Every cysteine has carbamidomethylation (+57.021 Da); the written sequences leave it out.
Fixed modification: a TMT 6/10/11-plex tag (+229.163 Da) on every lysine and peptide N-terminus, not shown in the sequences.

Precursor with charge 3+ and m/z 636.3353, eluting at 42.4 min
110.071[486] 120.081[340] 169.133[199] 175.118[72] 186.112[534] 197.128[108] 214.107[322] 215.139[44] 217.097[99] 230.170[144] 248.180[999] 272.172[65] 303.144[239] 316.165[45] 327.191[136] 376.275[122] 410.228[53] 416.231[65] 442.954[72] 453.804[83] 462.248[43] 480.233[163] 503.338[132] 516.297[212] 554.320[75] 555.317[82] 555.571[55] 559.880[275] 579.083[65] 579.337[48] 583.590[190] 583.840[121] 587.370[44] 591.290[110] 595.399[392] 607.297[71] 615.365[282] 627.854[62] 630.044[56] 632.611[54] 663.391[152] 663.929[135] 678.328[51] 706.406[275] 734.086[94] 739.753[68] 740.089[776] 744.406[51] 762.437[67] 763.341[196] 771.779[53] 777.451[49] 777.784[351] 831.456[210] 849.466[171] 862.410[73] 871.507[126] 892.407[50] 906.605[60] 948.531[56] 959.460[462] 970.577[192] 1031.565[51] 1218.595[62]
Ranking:
1. TGQVFSVPVGDEVMGR - secure
PTMs: only the fixed ones; Formula: C80[13C]4H136N21[15N]O26S; Theoretical neutral mass: 1905.9821 Da; Mass error: +1.0 ppm; Share of listed intensity explained: 25%; Bond coverage: 10 of 15; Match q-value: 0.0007; Protein: ATP synthase subunit alpha (atpA, A0A6P1ZNI9); Position in protein: 91-106; Organism: Oceanidesulfovibrio marinus; Measured neutral mass: 1905.984 Da; Residues the ladder does not order: T1-Q3, G10-D11, V13-G15
Ion assignments: 120.081: imm F; 175.118: y1; 230.170: cleaved tag; 462.248: y4; 480.233: y9++; 516.297: b3; 587.370: a4; 591.290: y5; 615.365: b4; 762.437: b5; 763.341: y7; 831.456: b6-H2O; 849.466: b6; 862.410: y8; 948.531: b7; 959.460: y9

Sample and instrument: Source species: Oceanidesulfovibrio marinus. Protease: trypsin. These are HCD spectra acquired on Q Exactive Plus.